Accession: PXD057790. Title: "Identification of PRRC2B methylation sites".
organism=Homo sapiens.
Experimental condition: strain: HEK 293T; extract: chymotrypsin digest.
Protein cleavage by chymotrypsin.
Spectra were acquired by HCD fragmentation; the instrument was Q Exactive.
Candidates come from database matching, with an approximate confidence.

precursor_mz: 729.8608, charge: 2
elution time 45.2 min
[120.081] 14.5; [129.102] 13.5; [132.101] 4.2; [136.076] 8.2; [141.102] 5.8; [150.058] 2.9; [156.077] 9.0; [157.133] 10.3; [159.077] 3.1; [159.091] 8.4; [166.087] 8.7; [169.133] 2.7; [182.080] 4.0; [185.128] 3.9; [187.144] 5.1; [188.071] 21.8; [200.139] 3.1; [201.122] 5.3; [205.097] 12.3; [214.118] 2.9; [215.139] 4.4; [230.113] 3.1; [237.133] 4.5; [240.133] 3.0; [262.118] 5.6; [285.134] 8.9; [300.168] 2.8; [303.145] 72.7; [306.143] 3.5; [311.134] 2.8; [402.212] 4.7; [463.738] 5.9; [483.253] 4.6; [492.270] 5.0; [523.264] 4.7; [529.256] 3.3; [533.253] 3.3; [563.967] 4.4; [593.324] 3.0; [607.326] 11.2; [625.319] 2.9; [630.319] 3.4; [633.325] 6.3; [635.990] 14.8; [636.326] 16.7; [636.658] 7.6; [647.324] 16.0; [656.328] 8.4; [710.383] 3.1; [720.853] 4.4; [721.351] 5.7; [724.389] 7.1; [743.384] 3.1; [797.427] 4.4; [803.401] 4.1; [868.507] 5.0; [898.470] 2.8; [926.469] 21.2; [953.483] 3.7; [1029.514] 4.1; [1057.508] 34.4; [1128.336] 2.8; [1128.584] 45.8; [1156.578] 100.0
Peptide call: AINDRINEMVHF
Conf.: 99%
Modifications: none | Monoisotopic mass: 1457.7085 Da | Share of listed intensity explained: 60% | Cleavages seen: 7 of 11 | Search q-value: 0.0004 | From protein: ATPase family AAA domain-containing protein 3A (ATAD3A, Q9NVI7) | Position in protein: 462-473 | Residues whose order the peaks leave open: A1-I2, N3-D4, R5-N7
Annotation:
[120.081] 14.5 "imm F"; [129.102] 13.5 "none"; [132.101] 4.2 "none"; [136.076] 8.2 "none"; [141.102] 5.8 "none"; [150.058] 2.9 "none"; [156.077] 9.0 "none"; [157.133] 10.3 "a2"; [159.077] 3.1 "none"; [159.091] 8.4 "none"; [166.087] 8.7 "y1"; [169.133] 2.7 "none"; [182.080] 4.0 "none"; [185.128] 3.9 "b2"; [187.144] 5.1 "none"; [188.071] 21.8 "none"; [200.139] 3.1 "none"; [201.122] 5.3 "none"; [205.097] 12.3 "none"; [214.118] 2.9 "none"; [215.139] 4.4 "none"; [230.113] 3.1 "none"; [237.133] 4.5 "int(VH)"; [240.133] 3.0 "none"; [262.118] 5.6 "none"; [285.134] 8.9 "y2-18"; [300.168] 2.8 "none"; [303.145] 72.7 "y2"; [306.143] 3.5 "none"; [311.134] 2.8 "none"; [402.212] 4.7 "y3"; [463.738] 5.9 "b8^2"; [483.253] 4.6 "none"; [492.270] 5.0 "none"; [523.264] 4.7 "y8^2"; [529.256] 3.3 "b9^2"; [533.253] 3.3 "y4"; [563.967] 4.4 "none"; [593.324] 3.0 "none"; [607.326] 11.2 "none"; [625.319] 2.9 "none"; [630.319] 3.4 "none"; [633.325] 6.3 "none"; [635.990] 14.8 "none"; [636.326] 16.7 "none"; [636.658] 7.6 "none"; [647.324] 16.0 "b11^2"; [656.328] 8.4 "none"; [710.383] 3.1 "none"; [720.853] 4.4 "prec-18^2"; [721.351] 5.7 "prec-17^2"; [724.389] 7.1 "none"; [743.384] 3.1 "none"; [797.427] 4.4 "b7"; [803.401] 4.1 "none"; [868.507] 5.0 "none"; [898.470] 2.8 "a8"; [926.469] 21.2 "b8"; [953.483] 3.7 "none"; [1029.514] 4.1 "a9"; [1057.508] 34.4 "b9"; [1128.336] 2.8 "none"; [1128.584] 45.8 "a10"; [1156.578] 100.0 "b10"